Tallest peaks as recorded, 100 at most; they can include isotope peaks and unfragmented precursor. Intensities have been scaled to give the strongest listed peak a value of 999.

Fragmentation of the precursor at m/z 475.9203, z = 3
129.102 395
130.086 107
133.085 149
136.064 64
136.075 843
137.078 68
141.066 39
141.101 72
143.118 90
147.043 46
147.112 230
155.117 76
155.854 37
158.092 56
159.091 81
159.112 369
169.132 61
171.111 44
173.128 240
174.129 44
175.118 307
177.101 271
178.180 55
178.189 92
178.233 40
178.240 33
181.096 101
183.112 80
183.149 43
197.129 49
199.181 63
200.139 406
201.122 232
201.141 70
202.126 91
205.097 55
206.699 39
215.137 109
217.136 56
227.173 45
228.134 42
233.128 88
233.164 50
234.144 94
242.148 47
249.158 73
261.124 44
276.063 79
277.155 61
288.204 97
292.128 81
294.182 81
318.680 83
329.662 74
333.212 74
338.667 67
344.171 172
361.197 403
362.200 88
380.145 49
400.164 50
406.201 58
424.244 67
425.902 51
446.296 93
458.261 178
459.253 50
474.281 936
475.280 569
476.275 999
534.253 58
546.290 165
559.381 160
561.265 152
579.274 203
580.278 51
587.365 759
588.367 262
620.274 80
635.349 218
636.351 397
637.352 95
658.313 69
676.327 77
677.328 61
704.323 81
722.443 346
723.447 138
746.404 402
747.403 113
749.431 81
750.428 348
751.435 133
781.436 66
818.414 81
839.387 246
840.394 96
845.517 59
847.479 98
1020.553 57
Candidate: AKYDTPYIIWR
Probability correct: 99%
Also possible: -
Chemical formula: C69H100N16O17; Theoretical neutral mass: 1424.7452 Da; Share of listed intensity explained: 47%; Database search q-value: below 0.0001; From protein: GRAM domain-containing protein 4 (GRAMD4, Q6IC98); Residues: 384-394; Taxon: Homo sapiens; Precursor neutral mass: 1424.739 Da; Order not shown by the fragments: A1-K2, Y3-T5
Peak annotations:
474.281,y3
136.075,imm(Y)
587.365,y4
475.280,y3 13C
200.139,b2
361.197,y2
750.428,y5
175.118,y1
588.367,y4 13C
839.387,b7
579.274,b5
344.171,y2-NH3
561.265,b5-H2O
751.435,y5 13C
847.479,y6
840.394,b7 13C
362.200,y2 13C
233.128,internal PY-CO
159.091,imm(W)
183.112,b2-NH3
676.327,b6
329.662,b6-H2O++
249.158,internal YI-CO
201.141,b2 13C
658.313,b6-H2O
137.078,imm(Y) 13C
424.244,y6++
338.667,b6++
199.181,internal II-CO
277.155,internal YI
677.328,b6 13C
158.092,y1-NH3
580.278,b5 13C
380.145,internal YDT
227.173,internal II
261.124,internal PY
Probably mixed in: NLYIISVK (2+, m/z 475.29): y1 147.112, b2 228.134, y3 333.212, y4 446.296, y5 559.381, y6 722.443

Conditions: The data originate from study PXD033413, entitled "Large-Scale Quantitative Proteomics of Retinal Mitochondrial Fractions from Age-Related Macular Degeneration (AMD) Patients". The sample was obtained from Homo sapiens. The sample: material: retinal pigment epithelium, organelle-enriched fraction; clinical group: early AMD (Minnesota Grading System stage 2). The protease used was trypsin. The instrument used was Orbitrap Fusion Lumos.